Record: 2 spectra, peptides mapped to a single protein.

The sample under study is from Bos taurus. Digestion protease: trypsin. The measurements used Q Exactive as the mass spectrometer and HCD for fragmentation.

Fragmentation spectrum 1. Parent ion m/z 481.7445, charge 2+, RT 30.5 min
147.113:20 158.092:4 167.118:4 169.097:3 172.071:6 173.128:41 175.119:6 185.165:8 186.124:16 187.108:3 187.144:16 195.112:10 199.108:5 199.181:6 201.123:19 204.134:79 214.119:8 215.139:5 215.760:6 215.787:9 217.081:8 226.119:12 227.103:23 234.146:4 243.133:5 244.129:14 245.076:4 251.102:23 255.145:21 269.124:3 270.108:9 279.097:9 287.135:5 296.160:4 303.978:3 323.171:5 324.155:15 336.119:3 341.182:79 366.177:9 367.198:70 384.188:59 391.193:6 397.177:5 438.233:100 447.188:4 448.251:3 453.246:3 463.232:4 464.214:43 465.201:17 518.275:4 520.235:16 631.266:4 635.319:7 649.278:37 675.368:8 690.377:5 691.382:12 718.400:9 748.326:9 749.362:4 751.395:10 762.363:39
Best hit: SLIEESER
Estimated probability: 99%
Marked peaks: {"173.128": "a2", "762.363": "y6", "649.278": "y5", "201.123": "b2", "520.235": "y4", "175.119": "y1", "391.193": "y3", "287.135": "y2-NH3", "158.092": "y1-NH3", "631.266": "y5-H2O"}

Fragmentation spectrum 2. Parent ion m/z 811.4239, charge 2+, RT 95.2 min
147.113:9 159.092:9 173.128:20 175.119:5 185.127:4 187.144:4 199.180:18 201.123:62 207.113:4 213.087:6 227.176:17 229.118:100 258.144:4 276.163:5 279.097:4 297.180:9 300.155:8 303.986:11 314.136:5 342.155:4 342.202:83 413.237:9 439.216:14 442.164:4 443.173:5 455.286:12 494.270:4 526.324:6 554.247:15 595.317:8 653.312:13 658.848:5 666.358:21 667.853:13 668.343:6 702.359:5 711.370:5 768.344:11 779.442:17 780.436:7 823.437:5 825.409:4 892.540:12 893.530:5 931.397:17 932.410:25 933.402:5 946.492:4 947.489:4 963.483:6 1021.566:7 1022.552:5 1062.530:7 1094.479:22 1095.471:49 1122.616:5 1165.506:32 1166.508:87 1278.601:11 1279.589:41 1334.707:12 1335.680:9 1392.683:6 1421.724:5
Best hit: SLSPDTELLATFATR
Estimated probability: 99%
Marked peaks: {"201.123": "b2", "666.358": "y6", "173.128": "a2", "779.442": "y7", "667.853": "y12(2+)", "892.540": "y8", "1334.707": "y12", "595.317": "y5", "1021.566": "y9", "1122.616": "y10", "276.163": "y2", "175.119": "y1", "1421.724": "y13", "658.848": "y12-H2O(2+)", "711.370": "y13(2+)", "314.136": "internal-PDT", "702.359": "y13-H2O(2+)", "825.409": "b8-H2O", "494.270": "y4"}
Apparently also in the isolation window: DLLIAYYDVDYEK, charge 2, m/z 810.40; its peaks: y1 147.113, b2 229.118, b3 342.202, y3 439.216, b4 455.286, b5 526.324, y4 554.247, y5 653.312, y6 768.344, y9 1165.506

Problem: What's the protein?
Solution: Basement membrane-specific heparan sulfate proteoglycan core protein (LAMA1, F1MEG3).